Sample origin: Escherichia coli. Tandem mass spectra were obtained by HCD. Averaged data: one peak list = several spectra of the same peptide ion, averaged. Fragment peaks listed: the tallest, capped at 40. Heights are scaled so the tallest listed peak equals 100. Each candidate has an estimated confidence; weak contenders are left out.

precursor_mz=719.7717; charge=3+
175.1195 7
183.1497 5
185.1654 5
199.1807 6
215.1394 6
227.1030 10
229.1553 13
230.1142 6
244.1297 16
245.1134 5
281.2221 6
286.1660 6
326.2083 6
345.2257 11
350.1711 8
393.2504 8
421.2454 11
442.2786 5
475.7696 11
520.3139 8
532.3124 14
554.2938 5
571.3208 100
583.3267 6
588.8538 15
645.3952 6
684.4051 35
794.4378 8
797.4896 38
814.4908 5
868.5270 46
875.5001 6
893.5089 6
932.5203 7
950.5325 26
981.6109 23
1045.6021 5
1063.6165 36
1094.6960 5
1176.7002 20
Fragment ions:
175.1195	y1+ +R
345.2257	y3+ +IG
571.3208	y5+ +PE
286.1660	y5++
684.4051	y6+ +L
797.4896	y7+ +L
868.5270	y8+ +A
981.6109	y9+ +I
1094.6960	y10+ +L
227.1030	b2+ +EP
794.4378	b7+
893.5089	b8+ +V
950.5325	b9+ +G
1063.6165	b10+ +L
1176.7002	b11+ +L
554.2938	y5-NH3+
421.2454	b4-H2O+
520.3139	b5-H2O+
875.5001	b8-H2O+
932.5203	b9-H2O+
1045.6021	b10-H2O+
Potential peptides:
* EPLVVQQVGLLIALLPEIGR (near certain)
PTMs: none
Monoisotopic mass: 2156.2933 Da
Cleavages seen: 12 of 19
Protein: Inner membrane protein YccS (yccS, P75870)
Species: Escherichia coli
Order taken from the database: E1-P2, L3-Q7, P16-E17, I18-G19